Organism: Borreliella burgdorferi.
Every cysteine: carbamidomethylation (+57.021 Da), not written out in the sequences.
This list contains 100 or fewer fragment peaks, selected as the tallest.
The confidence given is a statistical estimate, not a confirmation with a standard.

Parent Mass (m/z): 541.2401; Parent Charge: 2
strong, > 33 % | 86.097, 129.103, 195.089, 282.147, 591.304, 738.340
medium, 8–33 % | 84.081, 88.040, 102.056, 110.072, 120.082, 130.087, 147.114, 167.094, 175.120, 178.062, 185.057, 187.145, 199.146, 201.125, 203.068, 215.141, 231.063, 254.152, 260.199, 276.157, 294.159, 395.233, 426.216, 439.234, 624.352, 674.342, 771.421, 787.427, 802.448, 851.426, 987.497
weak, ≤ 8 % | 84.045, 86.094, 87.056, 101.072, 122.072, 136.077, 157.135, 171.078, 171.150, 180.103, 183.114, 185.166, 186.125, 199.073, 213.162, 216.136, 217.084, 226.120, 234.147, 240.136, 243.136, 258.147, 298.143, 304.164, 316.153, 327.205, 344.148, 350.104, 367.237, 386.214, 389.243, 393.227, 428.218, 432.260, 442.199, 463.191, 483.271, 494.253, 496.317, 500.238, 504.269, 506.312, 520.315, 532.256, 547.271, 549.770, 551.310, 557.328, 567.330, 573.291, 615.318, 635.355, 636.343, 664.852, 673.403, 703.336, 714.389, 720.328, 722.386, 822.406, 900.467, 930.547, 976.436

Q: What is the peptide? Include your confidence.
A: DDIM(+15.99)SDLEK (99%)

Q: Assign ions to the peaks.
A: 86.097 = L/I immonium, 129.103 = y1-H2O, 738.340 = y6, 591.304 = y5, 147.114 = y1, 674.342 = y6-CH4SO, 84.081 = K-NH3 immonium, 102.056 = E immonium, 231.063 = b2, 426.216 = y7(2+), 203.068 = a2, 851.426 = y7, 130.087 = y1-NH3, 787.427 = y7-CH4SO, 88.040 = a1, 276.157 = y2, 84.045 = E-H2O immonium, 258.147 = y2-H2O, 344.148 = b3, 389.243 = y3, 504.269 = y4, 316.153 = a3, 573.291 = y5-H2O, 350.104 = internal-M(+15.99)SD, 463.191 = internal-DIM(+15.99)S, 720.328 = y6-H2O

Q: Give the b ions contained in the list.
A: b2 and b3.

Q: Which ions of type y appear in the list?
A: y1, y2, y3, y4, y5, y6 and y7.

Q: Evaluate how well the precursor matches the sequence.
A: +1.1 ppm, based on a calculated m/z of 541.2395.

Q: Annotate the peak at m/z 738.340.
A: At m/z 738.340: y6, corresponding to the last 6 residues (MSDLEK), charge 1+.